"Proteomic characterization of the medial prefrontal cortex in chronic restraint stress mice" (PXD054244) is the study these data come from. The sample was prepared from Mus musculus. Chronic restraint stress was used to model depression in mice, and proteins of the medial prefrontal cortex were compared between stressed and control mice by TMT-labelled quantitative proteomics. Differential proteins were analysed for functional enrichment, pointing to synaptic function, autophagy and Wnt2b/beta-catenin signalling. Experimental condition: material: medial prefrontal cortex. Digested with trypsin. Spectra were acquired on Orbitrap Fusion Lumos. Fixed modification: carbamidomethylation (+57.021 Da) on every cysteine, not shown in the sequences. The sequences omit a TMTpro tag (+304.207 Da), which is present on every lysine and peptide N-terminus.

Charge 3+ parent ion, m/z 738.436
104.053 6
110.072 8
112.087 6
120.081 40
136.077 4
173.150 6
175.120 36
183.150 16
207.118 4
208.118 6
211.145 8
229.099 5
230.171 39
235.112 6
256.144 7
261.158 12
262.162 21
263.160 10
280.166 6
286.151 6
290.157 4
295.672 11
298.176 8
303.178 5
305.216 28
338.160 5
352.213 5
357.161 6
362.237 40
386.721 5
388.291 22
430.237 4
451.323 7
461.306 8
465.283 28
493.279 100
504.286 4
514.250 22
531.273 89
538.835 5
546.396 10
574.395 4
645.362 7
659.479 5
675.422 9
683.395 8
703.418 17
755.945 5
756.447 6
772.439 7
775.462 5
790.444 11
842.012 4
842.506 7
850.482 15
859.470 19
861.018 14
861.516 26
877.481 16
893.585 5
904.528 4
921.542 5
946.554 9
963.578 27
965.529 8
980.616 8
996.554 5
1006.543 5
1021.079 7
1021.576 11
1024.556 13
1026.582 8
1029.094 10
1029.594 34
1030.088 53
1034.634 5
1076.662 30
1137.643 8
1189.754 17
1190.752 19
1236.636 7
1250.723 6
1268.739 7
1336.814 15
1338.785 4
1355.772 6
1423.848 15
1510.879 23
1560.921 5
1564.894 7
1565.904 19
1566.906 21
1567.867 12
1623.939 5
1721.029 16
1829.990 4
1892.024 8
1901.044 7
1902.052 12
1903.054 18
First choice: GMPLSSFILKPMQR 0.50 / GMPLSSFLLKPMQR 0.50
Measured neutral mass: 2212.286 Da
Fragment assignments (best match):
175.120 → y1
303.178 → y2
531.273 → y4
963.578 → y5
1076.662 → y6
538.835 → y6^2+
1189.754 → y7
1336.814 → y8
1423.848 → y9
1510.879 → y10
755.945 → y10^2+
1721.029 → y12
861.018 → y12^2+
362.237 → b1
493.279 → b2
703.418 → b4
790.444 → b5
877.481 → b6
1024.556 → b7
1137.643 → b8
1250.723 → b9
842.012 → b10^2+
286.151 → y2-NH3
514.250 → y4-NH3
946.554 → y5-NH3
772.439 → b5-H2O
859.470 → b6-H2O
1006.543 → b7-H2O
465.283 → a2
675.422 → a4
996.554 → a7
183.150 → int(PL-CO)
211.145 → int(PL)
280.166 → int(PLS-H2O)
298.176 → int(PLS)
357.161 → int(PMQ)
546.396 → int(LK)
645.362 → int(PLSSFI)
659.479 → int(ILK)
104.053 → immonium M
112.087 → immonium R-NH3
120.081 → immonium F
305.216 → cleaved tag
756.447 → y10^2+ isotope
842.506 → b10^2+ isotope
861.516 → y12^2+ isotope
1190.752 → y7 isotope